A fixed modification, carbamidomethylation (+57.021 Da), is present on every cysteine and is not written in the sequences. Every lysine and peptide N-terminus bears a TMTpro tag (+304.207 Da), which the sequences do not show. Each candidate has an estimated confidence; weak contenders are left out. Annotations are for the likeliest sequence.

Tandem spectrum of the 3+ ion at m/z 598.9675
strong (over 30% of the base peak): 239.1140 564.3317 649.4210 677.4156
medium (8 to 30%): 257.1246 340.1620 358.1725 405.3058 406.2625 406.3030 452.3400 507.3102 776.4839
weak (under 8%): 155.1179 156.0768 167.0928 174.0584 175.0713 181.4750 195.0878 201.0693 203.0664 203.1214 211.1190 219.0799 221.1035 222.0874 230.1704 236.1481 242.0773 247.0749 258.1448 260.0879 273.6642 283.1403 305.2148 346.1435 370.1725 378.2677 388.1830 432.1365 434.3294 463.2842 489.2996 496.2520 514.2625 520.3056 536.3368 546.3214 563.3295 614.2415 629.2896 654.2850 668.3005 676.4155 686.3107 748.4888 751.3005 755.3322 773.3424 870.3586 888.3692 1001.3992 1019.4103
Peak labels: int(DS-CO) at 175.0713, int(DS) at 203.0664, int(MD-CO) at 219.0799, y2-H2O at 239.1140, int(DSG-H2O) at 242.0773, int(MD) at 247.0749, y2 at 257.1246, int(GVT) at 258.1448, int(DSG) at 260.0879, cleaved tag at 305.2148, y3-H2O at 340.1620, int(VMD) at 346.1435, y3 at 358.1725, a1 at 378.2677, b1 at 406.2625, b2-H2O at 489.2996, y5-H2O at 496.2520, b2 at 507.3102, y5 at 514.2625, a3 at 536.3368, b3-H2O at 546.3214, b3 at 564.3317, y6 at 629.2896, a4 at 649.4210, y7-H2O at 668.3005, b4 at 677.4156, y7 at 686.3107, a5 at 748.4888, y8-H2O at 755.3322, y8 at 773.3424, b5 at 776.4839, y9-H2O at 870.3586, y9 at 888.3692, y10-H2O at 1001.3992, y10 at 1019.4103
Candidates:
* TTGIVMDSGDGVTHT (0.99)
PTMs: only the fixed ones
Chemical formula: C68[13C]7H124N18[15N]2O28S
Calculated monoisotopic mass: 1793.8790 Da
Mass error: +0.9 ppm
Explained intensity: 79%
Bonds covered: 12 of 14
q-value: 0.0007
Neutral mass: 1793.881 Da
Order taken from the database: G11-V12, H14-T15

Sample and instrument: Organisms in this study: Homo sapiens and Mus musculus. The sample: run type: fraction series; material: hippocampus; tmt channels: wild type and Crbn knockout mice (4 each); fraction: 7. Proteolysis was carried out with trypsin. Spectra from Orbitrap Eclipse, fragmentation method HCD.